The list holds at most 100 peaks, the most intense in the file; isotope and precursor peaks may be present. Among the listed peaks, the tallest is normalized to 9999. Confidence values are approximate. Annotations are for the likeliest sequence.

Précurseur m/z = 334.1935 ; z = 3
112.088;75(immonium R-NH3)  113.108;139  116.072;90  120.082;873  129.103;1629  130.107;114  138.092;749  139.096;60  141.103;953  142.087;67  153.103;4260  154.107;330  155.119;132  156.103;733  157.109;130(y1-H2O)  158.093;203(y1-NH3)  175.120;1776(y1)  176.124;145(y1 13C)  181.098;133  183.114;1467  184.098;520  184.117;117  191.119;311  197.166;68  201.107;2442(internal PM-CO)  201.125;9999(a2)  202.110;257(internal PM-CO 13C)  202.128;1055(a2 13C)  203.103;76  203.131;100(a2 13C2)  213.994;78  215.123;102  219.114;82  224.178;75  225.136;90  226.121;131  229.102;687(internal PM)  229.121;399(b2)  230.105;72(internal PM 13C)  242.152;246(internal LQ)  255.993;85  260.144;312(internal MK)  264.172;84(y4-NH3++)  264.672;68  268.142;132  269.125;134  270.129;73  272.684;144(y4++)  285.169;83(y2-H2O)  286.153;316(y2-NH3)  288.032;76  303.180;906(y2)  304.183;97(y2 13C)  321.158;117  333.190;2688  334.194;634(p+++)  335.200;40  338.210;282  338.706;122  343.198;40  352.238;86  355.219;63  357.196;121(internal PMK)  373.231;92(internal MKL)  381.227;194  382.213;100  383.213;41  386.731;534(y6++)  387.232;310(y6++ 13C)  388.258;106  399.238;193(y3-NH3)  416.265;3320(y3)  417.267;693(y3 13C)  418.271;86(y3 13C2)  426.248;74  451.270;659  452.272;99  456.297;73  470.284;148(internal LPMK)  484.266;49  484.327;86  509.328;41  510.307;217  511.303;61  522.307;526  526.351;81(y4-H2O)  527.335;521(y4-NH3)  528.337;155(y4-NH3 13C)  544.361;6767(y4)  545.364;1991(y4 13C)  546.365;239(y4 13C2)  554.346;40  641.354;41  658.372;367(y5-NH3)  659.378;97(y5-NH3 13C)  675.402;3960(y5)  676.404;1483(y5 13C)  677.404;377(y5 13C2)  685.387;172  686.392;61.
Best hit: DLPMKLQR
Probability correct: 0.99
Close rivals: -
Modified residues: none
Elemental formula: C43H77N13O12S
Calculated mass: 999.5535 Da
Bonds covered: 6 of 7
Protein match: G protein-activated inward rectifier potassium channel 1 (KCNJ3, P48549)
Location: 432-439
Precursor neutral mass: 999.559 Da

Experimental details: Material from Homo sapiens was analysed. These are HCD spectra.